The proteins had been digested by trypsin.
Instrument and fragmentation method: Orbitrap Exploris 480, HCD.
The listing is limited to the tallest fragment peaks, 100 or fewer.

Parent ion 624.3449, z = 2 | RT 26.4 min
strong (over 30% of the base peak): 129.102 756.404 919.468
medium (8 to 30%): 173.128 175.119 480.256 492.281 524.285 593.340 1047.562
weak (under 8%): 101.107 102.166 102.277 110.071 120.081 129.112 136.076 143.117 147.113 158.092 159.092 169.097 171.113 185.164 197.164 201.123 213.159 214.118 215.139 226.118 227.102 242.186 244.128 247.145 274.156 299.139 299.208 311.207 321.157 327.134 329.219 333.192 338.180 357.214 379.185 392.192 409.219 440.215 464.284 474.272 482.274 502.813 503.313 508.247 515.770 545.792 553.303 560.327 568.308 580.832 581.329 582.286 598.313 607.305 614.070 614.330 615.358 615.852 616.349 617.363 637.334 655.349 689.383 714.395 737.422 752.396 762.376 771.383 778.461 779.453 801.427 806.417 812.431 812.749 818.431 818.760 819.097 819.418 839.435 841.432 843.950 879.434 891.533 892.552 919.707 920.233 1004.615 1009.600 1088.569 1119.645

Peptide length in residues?
Its length is 10 residues.

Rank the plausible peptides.
SLKYYLAAYR
Estimated confidence: confident

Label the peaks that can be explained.
ion	m/z
immonium K	101.107
immonium R	129.112
immonium Y	136.076
y(1)-NH3	158.092
a(2)	173.128
y(1)	175.119
b(2)	201.123
LK internal	242.186
YY-CO internal	299.139
b(3)-H2O	311.207
y(2)-NH3	321.157
YY internal	327.134
b(3)	329.219
y(2)	338.180
y(3)-NH3	392.192
y(3)	409.219
YYL internal	440.215
a(4)	464.284
b(4)-H2O	474.272
y(4)	480.256
b(4)	492.281
y(8)-NH3^2	515.770
y(8)^2	524.285
y(9)^2	580.832
y(9)^2 M+1	581.329
y(5)	593.340
b(5)-H2O	637.334
b(5)	655.349
y(6)	756.404
y(7)	919.468
y(8)	1047.562

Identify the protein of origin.
NADPH-dependent 7-cyano-7-deazaguanine reductase (queF, B2UN89), residues 74 to 83.

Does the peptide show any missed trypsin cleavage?
The missed-cleavage count is 1, with no cut after K3.